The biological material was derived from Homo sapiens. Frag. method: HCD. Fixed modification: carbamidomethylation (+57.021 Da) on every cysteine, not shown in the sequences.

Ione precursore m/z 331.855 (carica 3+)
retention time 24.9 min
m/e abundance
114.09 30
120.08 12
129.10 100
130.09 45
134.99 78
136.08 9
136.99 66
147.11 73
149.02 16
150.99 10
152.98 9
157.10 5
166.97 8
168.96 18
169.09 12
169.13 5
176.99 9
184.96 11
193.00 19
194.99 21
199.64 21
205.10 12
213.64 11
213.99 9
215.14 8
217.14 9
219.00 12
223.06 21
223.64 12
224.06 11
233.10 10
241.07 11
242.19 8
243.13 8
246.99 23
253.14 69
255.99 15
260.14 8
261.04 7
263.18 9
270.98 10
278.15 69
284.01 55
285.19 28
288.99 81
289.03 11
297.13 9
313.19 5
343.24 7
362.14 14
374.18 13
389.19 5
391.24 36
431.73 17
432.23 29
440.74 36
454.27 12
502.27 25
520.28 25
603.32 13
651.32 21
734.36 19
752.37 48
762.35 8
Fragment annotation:
| m/z | ion |
|---|---|
| 129.10 | y1-H2O |
| 130.09 | y1-NH3 |
| 147.11 | y1 |
| 242.19 | b2 |
| 260.14 | y2-H2O |
| 278.15 | y2 |
| 343.24 | b3 |
| 362.14 | int(TME) |
| 374.18 | int(MEL) |
| 391.24 | y3 |
| 431.73 | y7-H2O++ |
| 432.23 | y7-NH3++ |
| 440.74 | y7++ |
| 502.27 | y4-H2O |
| 520.28 | y4 |
| 603.32 | b5 |
| 651.32 | y5 |
| 734.36 | y6-H2O |
| 752.37 | y6 |
Ranked matches:
  LKTMELMK	very high, 99%
Modifications: none
Chemical formula: C43H80N10O12S2
Calculated mass: 992.5399 Da
Matched intensity: 42%
Organism: Homo sapiens